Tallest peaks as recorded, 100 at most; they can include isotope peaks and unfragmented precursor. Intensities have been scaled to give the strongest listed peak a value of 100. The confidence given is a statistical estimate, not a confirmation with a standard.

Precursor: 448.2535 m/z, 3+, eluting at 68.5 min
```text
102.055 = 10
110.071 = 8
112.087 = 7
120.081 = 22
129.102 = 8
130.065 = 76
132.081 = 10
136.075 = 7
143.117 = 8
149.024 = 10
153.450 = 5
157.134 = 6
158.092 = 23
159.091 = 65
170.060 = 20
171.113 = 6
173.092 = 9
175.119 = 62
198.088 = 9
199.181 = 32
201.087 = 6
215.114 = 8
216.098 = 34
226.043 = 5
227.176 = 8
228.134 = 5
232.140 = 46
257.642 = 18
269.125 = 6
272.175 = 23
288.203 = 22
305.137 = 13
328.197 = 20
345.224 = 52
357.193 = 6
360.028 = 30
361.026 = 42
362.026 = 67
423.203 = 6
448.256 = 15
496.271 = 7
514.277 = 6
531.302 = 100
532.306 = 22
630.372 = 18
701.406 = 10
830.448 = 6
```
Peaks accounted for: 175.119 (y1), 232.140 (y2), 345.224 (y3), 531.302 (y4), 630.372 (y5), 701.406 (y6), 830.448 (y7), 227.176 (b2), 158.092 (y1-NH3), 215.114 (y2-NH3), 328.197 (y3-NH3), 514.277 (y4-NH3), 257.642 (y4-NH3^2), 496.271 (b5-NH3), 199.181 (a2), 448.256 (precursor^3), 143.117 (int. AV-CO), 171.113 (int. AV), 173.092 (int. TA), 198.088 (int. NT-H2O), 201.087 (int. AE), 216.098 (int. NT), 228.134 (int. IN), 357.193 (int. AVW), 102.055 (imm(E)), 112.087 (imm(R-NH3)), 159.091 (imm(W)), 532.306 (y4 13C)
Candidates, best first:
1) IINTAEAVWLGR - 99%
Formula: C61H99N17O17
Error: -1.3 ppm
Bonds covered: 8 of 11
Source protein: Leucyl aminopeptidase (SAMN04488557_0459, A0A1I7MVG0)
Measured neutral mass: 1341.739 Da

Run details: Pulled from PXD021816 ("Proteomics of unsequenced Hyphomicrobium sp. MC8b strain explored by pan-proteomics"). This one is from Hyphomicrobium sp. MC8b. Peptides were generated by digestion with trypsin. Instrument: Q Exactive HF.